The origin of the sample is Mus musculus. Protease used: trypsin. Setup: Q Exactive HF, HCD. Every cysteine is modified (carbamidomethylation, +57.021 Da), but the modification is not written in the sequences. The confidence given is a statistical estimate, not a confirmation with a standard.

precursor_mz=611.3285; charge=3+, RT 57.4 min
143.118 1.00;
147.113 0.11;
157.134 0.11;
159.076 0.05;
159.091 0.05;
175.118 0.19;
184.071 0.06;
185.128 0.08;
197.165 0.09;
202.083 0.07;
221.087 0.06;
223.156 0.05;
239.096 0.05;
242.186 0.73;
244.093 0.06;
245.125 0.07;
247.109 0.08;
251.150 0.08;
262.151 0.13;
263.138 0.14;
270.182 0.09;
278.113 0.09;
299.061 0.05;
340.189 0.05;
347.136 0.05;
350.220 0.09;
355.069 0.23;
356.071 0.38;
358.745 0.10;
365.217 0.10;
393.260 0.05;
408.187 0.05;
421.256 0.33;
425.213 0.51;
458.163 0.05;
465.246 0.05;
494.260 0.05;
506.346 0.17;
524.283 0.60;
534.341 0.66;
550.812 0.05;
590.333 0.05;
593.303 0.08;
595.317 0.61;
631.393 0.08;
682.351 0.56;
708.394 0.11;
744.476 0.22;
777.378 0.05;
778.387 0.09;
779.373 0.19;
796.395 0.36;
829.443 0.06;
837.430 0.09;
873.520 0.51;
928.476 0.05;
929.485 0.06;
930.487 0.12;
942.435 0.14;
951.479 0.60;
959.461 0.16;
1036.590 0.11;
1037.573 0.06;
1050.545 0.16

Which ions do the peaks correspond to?
ion	m/z
y1 +R	175.12
y2 +S	262.15
y3 +Y	425.21
y4 +V	524.28
y5 +A	595.32
y6 +S	682.35
y7 +N	796.40
y8 +Y	959.46
b2 +AL	185.13
b4 +VH	421.26
b5 +L	534.34
b6 +P	631.39
b7 +L	744.48
b8 +E	873.52
b9 +Y	1036.59
y2-NH3	245.13
y3-NH3	408.19
y7-H2O	778.39
y7-NH3	779.37
y8-NH3	942.44
a2	157.13
a4	393.26
a5	506.35
internal-SA	159.08
internal-NS-H2O	184.07
internal-NS	202.08
internal-HL-CO	223.16
internal-HL	251.15
internal-VY	263.14
internal-YN	278.11
internal-PLE	340.19
internal-LVH	350.22

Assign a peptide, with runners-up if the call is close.
ALVHLPLEYNSAVYSR
Estimated probability: 99%